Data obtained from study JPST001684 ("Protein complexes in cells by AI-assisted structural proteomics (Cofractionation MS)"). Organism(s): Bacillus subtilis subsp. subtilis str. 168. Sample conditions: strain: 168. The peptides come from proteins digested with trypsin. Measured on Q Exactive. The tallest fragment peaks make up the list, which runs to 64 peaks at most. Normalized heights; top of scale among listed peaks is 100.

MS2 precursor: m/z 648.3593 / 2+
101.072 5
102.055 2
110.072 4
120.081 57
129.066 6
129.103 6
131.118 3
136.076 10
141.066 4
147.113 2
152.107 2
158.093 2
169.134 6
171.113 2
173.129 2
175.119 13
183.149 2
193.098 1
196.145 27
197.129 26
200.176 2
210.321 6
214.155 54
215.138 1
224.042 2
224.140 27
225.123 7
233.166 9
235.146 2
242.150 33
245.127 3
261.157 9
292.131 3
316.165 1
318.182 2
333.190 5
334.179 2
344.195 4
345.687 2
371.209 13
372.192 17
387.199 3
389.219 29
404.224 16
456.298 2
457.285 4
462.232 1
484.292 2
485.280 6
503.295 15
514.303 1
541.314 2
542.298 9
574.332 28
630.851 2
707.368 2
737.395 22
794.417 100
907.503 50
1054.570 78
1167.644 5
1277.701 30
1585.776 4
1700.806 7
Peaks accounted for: 794.417: y8, 1054.570: y10, 120.081: imm(F), 214.155: a2, 907.503: y9, 242.150: b2, 389.219: b3, 574.332: y6, 224.140: b2-18, 737.395: y7, 372.192: b3-17, 404.224: y4, 503.295: y5, 175.119: y1, 371.209: b3-18, 136.076: imm(Y), 542.298: b5-17, 225.123: b2-17, 485.280: b4-17, 101.072: a1, 1167.644: y11, 333.190: y3, 292.131: int. GYA, 387.199: y4-17, 245.127: y2-17, 484.292: b4-18, 541.314: b5-18, 318.182: int. FLG, 334.179: int. LGY, 158.093: y1-17, 171.113: int. LG, 316.165: y3-17
First choice: QLFLGYAVAASR
Reliability: 99%
Mods: none | Formula: C60H94N16O16 | Theoretical neutral mass: 1294.7034 Da | Precursor mass error: +0.5 ppm | Matched intensity: 77% | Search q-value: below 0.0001 | Species: Bacillus subtilis